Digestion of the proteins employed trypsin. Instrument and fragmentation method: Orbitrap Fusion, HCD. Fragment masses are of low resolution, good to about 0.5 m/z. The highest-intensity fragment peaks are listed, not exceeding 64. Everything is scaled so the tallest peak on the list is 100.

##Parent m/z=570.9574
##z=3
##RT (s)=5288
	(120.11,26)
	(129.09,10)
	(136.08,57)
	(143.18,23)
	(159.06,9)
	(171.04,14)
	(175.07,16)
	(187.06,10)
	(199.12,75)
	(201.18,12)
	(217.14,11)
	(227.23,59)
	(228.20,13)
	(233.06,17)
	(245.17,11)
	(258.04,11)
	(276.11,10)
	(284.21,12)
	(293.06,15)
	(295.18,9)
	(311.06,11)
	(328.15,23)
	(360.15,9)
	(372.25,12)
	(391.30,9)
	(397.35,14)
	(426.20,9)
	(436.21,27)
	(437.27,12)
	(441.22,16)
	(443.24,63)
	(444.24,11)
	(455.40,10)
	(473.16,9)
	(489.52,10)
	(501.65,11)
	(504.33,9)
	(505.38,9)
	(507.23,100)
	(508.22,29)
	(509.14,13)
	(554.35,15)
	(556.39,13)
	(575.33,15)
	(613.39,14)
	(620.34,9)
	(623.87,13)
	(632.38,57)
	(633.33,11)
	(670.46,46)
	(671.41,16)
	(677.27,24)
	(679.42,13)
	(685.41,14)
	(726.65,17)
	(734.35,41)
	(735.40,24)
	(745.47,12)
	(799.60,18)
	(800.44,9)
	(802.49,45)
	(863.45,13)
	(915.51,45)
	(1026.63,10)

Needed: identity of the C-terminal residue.
It is arginine (R).

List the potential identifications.
LIVDLMYEGGIANM[+15.9949]R 0.99

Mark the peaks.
{"y1": 175.07, "y3": 436.21, "y4": 507.23, "y5": 620.34, "y6": 677.27, "y7": 734.35, "y8": 863.45, "y14^2+": 799.60, "b2": 227.23, "b4": 441.22, "b5": 554.35, "b6": 685.41, "b8^2+": 489.52, "a2": 199.12, "immonium Y": 136.08, "y4 isotope": 508.22, "y7 isotope": 735.40}

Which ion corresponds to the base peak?
The peak at m/z 507.23 is assigned to y4, which represents the last 4 residues (ANMR), charge 1+.